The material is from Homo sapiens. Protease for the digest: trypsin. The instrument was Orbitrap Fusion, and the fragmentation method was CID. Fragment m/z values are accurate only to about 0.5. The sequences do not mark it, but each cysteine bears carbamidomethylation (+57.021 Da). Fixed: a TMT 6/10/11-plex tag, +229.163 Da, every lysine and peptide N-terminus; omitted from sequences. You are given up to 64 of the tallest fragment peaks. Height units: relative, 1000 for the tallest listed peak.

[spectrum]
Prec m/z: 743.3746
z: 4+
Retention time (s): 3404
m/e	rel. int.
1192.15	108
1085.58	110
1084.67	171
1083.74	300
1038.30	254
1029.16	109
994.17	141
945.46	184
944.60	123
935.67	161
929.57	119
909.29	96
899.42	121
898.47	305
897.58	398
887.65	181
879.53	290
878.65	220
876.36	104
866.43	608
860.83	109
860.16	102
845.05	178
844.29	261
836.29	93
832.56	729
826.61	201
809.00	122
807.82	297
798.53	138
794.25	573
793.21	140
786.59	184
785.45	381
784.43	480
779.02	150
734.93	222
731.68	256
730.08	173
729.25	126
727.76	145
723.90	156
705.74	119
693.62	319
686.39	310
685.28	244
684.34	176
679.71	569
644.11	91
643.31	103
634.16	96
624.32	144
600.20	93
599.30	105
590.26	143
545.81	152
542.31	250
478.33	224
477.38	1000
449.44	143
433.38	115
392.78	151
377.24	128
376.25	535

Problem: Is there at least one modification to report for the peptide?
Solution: No, there is none to report.

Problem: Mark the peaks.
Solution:
376.25  y1
477.38  y2
590.26  y3
433.38  y5^2
693.62  y10^2
944.60  y14^2
685.28  b4
784.43  b5
897.58  b6
1083.74  b7
879.53  b6-H2O
887.65  b13^2 or y13^2
377.24  y1 M+1
478.33  y2 M+1
1084.67  b7 M+1

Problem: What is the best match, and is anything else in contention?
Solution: LQTLVLWNCDITSDGCCDLTK
Probability: 99%

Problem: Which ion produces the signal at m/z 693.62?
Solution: The signal at m/z 693.62 is annotated y10^2: the last 10 residues (TSDGCCDLTK), charge 2+.

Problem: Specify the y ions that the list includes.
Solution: y1, y2, y3, y5, y10 and y14.

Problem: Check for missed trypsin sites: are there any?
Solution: Zero missed sites.